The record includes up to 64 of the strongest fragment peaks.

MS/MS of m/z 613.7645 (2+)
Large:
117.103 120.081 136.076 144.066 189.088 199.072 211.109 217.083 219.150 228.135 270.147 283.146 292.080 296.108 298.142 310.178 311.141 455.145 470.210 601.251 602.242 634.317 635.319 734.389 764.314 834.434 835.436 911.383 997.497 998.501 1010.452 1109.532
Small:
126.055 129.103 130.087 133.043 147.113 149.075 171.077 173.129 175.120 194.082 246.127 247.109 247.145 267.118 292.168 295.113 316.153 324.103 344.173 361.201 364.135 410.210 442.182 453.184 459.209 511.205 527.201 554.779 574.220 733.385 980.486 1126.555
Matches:
* DTVFYMC(+57.02)YK - 99%
Mass error: -0.3 ppm | Matched intensity: 61% | Backbone bonds with an ion: 7 of 8 | From protein: C4b-binding protein alpha chain isoform X1 (C4BPA, A0A6J2ESF8) | Position in protein: 423-431 | Precursor neutral mass: 1225.514 Da | Residues the ladder does not order: D1-T2
Explained peaks: 120.08 imm F, 129.10 y1-H2O, 130.09 y1-NH3, 133.04 imm C(cam), 136.08 imm Y, 147.11 y1, 189.09 a2, 199.07 b2-H2O, 217.08 b2, 219.15 int VF-CO, 247.15 int VF, 267.12 int YM-CO, 283.15 int FY-CO, 292.08 int MC(+57.02), 292.17 y2-H2O, 295.11 int YM, 296.11 int C(+57.02)Y-CO, 298.14 b3-H2O, 310.18 y2, 311.14 int FY, 316.15 b3, 324.10 int C(+57.02)Y, 410.21 int VFY, 442.18 int FYM, 453.18 y3-NH3, 455.15 int YMC(+57.02), 470.21 y3, 601.25 y4, 764.31 y5, 911.38 y6, 1010.45 y7
Likely also present: VQYTVC(+57.02)IWR, charge 2, m/z 612.81; its peaks: 175.12 y1, 228.14 b2, 361.20 y2, 634.32 y4, 733.39 y5, 834.43 y6, 997.50 y7

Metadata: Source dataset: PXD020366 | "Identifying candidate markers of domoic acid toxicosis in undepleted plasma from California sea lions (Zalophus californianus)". The sample was obtained from Zalophus californianus. Experimental condition: material: plasma, undepleted. The peptides come from proteins digested with trypsin. What were the spectra measured on? Orbitrap Fusion Lumos.